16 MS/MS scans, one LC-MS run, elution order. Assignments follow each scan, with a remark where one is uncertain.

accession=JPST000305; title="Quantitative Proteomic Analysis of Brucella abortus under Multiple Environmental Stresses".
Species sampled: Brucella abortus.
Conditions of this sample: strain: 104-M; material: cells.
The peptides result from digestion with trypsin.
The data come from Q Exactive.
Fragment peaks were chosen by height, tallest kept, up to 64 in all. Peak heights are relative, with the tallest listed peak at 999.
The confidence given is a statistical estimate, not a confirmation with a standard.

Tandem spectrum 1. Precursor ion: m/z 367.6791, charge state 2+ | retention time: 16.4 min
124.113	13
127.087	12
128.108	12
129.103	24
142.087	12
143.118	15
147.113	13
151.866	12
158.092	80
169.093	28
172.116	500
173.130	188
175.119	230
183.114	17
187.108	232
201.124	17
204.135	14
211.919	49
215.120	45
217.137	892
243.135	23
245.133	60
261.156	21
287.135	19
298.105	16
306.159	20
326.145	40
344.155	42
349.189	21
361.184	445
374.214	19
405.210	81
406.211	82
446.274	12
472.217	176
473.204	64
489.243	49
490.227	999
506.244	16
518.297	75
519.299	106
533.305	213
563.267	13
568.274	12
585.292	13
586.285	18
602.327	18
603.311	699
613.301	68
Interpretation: no confident match
Precursor neutral mass: 733.344 Da

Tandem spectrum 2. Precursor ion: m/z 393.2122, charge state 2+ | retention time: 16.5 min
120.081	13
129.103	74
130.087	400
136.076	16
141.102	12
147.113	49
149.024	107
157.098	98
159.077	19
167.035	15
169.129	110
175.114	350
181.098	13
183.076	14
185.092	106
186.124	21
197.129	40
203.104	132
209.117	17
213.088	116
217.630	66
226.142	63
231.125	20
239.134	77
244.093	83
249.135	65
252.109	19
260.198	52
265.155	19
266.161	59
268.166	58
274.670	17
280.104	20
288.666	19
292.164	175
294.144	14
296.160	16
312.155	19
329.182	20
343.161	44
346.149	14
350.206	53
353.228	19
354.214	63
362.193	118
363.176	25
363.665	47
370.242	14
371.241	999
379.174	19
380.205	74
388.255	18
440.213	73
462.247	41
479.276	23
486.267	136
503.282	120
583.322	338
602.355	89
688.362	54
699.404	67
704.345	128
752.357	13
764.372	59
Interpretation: TTPDPVR
Est. probability: 0.30
Also possible: none
Precursor neutral mass: 784.410 Da
Annotated peaks: 371.24: y3; 583.32: y5; 292.16: y5^2; 486.27: y4; 203.10: b2; 185.09: b2-H2O; 354.21: y3-NH3; 353.23: y3-H2O; 312.16: int. DPV

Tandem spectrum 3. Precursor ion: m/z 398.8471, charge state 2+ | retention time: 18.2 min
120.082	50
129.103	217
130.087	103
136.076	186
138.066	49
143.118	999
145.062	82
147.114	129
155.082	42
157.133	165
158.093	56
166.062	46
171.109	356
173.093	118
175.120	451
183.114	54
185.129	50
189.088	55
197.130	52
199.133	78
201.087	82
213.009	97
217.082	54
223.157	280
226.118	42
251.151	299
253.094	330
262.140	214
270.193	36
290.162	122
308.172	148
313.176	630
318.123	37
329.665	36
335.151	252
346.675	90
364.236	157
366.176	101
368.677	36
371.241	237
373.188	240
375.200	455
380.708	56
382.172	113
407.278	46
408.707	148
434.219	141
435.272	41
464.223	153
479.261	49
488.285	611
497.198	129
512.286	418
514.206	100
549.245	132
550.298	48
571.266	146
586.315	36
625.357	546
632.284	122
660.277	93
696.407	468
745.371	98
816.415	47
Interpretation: no confident match
Precursor neutral mass: 795.680 Da

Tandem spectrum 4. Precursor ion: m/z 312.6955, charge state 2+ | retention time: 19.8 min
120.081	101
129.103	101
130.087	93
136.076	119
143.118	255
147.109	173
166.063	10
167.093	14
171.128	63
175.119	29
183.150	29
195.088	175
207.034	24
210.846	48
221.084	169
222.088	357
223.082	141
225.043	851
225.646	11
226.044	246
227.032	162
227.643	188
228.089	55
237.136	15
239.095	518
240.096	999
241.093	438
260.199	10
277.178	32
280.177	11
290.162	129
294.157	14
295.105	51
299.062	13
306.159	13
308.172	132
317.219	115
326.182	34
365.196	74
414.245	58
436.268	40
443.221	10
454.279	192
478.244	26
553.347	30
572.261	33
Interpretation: unknown
Precursor neutral mass: 623.376 Da

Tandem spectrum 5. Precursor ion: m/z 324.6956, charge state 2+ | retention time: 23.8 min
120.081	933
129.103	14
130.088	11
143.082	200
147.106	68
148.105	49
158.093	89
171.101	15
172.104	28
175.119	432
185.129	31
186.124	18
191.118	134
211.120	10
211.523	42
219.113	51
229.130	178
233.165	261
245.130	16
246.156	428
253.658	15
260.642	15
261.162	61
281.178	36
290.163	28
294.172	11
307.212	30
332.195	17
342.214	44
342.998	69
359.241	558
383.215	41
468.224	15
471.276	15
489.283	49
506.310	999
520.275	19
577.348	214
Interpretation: unknown
Precursor neutral mass: 647.377 Da

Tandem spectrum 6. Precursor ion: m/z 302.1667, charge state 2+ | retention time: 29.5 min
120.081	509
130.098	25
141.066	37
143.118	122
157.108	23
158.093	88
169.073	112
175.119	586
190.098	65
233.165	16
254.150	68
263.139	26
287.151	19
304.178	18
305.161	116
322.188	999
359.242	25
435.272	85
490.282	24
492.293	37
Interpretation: not identified
Precursor neutral mass: 602.319 Da

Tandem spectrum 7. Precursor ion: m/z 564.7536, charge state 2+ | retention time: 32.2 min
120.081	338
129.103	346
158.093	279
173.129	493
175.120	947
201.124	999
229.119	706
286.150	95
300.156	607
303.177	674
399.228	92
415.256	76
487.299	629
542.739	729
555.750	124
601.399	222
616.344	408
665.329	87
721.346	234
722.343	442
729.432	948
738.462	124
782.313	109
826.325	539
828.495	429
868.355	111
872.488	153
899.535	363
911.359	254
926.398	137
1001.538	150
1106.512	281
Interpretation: not identified
Precursor neutral mass: 1127.493 Da
Several fragments fit a peptide of similar m/z: DLAVIEPSKR [z=2] - 175.12: y1; 229.12: b2; 300.16: b3; 487.30: y4; 616.34: y5; 828.50: y7; 899.54: y8

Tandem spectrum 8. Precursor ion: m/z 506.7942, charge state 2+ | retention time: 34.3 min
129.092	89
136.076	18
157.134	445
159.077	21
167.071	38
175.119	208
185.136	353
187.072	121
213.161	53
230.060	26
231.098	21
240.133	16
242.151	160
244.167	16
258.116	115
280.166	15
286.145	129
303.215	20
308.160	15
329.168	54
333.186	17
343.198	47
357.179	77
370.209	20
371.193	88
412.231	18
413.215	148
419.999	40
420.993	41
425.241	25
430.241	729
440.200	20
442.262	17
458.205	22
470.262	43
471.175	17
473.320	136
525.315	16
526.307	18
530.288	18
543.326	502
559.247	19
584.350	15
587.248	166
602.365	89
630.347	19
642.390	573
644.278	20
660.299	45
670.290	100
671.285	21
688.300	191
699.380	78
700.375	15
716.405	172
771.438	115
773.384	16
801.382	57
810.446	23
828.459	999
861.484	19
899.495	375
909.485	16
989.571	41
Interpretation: LAGEVLPSAR
Est. probability: 0.90
Also possible: none
Explained intensity: 67% | Precursor neutral mass: 1011.574 Da
Annotated peaks: 828.46: y8; 430.24: y4; 642.39: y6; 543.33: y5; 157.13: a2; 899.50: y9; 175.12: y1; 242.15: b3; 413.22: y4-NH3; 187.07: int. GE; 771.44: y7; 371.19: b4; 357.18: int. AGEV; 213.16: int. VL; 343.20: a4; 470.26: b5; 810.45: y8-H2O; 159.08: int. SA; 412.23: y4-H2O; 333.19: y3; 525.32: y5-H2O

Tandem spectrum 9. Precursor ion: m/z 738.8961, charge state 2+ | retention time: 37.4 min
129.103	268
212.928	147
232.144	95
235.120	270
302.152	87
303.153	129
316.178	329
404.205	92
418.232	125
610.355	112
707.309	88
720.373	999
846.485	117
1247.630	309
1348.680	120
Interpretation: KTASGADYLAINPR
Est. probability: 0.60
Also possible: none
Precursor neutral mass: 1475.778 Da
Annotated peaks: 1247.63: y12; 1348.68: y13; 846.49: y7

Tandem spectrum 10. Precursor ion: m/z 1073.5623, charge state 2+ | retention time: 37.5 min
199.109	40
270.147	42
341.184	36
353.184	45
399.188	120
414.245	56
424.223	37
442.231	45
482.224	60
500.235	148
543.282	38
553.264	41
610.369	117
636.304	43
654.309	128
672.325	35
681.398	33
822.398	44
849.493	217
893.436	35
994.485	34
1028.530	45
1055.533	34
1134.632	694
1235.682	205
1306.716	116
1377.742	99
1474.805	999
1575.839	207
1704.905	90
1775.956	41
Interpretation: none found
Precursor neutral mass: 2145.110 Da

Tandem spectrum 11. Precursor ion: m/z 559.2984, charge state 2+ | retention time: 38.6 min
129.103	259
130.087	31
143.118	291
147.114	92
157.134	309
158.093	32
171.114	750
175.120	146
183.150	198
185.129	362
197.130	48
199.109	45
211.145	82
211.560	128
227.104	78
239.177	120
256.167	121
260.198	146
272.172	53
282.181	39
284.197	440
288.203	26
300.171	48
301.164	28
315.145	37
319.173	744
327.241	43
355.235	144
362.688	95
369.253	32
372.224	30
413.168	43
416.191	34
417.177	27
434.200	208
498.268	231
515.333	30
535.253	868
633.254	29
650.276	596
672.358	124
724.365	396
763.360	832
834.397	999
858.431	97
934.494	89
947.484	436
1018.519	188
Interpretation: not identified
Precursor neutral mass: 1116.582 Da

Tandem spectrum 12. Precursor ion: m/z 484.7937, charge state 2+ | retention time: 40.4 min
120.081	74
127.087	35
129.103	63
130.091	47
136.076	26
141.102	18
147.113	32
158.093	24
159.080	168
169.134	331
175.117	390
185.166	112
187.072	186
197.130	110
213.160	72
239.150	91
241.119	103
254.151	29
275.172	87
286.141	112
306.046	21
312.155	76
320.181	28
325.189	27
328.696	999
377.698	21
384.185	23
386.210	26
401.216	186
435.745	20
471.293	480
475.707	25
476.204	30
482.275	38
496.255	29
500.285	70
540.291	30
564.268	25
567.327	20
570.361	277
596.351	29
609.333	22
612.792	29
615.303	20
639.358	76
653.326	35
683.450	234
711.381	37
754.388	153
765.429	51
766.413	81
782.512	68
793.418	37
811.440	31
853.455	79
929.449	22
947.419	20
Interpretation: no peptide assigned
Precursor neutral mass: 967.573 Da

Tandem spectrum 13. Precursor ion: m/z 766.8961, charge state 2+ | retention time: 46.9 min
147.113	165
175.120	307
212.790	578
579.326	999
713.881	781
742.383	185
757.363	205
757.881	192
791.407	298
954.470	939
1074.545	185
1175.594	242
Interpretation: [+42.0106]-AVQTGSRPDSLFGR
Est. probability: 0.60
Also possible: none
Precursor neutral mass: 1531.778 Da
Annotated peaks: 579.33: y5; 954.47: b9; 175.12: y1; 791.41: y7; 1175.59: y11-NH3; 757.88: p-H2O^2; 1074.55: y10-NH3; 742.38: b7

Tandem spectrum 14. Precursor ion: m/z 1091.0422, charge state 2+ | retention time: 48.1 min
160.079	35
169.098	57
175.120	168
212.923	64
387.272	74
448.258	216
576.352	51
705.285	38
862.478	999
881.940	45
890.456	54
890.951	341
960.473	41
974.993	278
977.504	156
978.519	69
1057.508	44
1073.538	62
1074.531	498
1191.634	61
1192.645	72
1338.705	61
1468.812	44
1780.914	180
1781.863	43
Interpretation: no peptide assigned
Precursor neutral mass: 2180.070 Da

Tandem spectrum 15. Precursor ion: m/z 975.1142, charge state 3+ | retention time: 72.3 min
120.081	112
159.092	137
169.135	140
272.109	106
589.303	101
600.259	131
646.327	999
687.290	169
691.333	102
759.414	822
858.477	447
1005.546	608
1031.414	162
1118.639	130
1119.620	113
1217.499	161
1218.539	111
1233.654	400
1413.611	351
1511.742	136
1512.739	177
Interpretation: none found
Precursor neutral mass: 2922.321 Da

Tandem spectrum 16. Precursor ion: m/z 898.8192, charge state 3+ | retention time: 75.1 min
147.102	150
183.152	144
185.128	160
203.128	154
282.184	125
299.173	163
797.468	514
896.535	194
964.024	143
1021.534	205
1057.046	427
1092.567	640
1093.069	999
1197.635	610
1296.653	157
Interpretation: none found
Precursor neutral mass: 2693.436 Da